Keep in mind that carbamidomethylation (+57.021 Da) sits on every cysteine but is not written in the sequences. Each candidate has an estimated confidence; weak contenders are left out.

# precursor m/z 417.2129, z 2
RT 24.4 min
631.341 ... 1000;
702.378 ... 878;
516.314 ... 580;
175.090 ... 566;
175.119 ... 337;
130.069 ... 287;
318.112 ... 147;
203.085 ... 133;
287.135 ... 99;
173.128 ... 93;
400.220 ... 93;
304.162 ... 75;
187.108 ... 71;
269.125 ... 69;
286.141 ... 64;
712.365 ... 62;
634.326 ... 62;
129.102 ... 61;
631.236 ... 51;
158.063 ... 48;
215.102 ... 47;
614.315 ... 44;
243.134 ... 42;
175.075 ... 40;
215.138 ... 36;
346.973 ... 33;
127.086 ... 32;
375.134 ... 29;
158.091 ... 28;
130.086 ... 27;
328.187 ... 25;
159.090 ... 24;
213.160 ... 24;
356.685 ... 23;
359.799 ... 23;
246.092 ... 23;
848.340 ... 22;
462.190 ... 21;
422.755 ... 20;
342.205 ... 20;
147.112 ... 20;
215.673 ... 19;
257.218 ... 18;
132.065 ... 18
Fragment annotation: 175.12: y_1; 304.16: y_2; 516.31: y_4; 631.34: y_5; 702.38: y_6; 203.09: b_2; 318.11: b_3; 158.09: y_1-NH3; 287.14: y_2-NH3; 400.22: y_3-NH3; 614.32: y_5-NH3; 175.09: a_2; 187.11: internal-DV-CO; 213.16: internal-VL; 215.10: internal-DV; 215.14: internal-LE-CO; 243.13: internal-LE; 286.14: internal-ADV; 328.19: internal-DVL; 342.21: internal-VLE
Peptide matches:
1) MADVLER | very strong
Chemical formula: C34H60N10O12S; Monoisotopic mass: 832.4113 Da; Matched intensity: 79%; Backbone bonds with an ion: 5 of 6; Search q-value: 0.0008; Stretches of unproven order: V4-L5

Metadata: Proteins were cut into peptides with trypsin. Spectra from Q Exactive HF, fragmentation method HCD.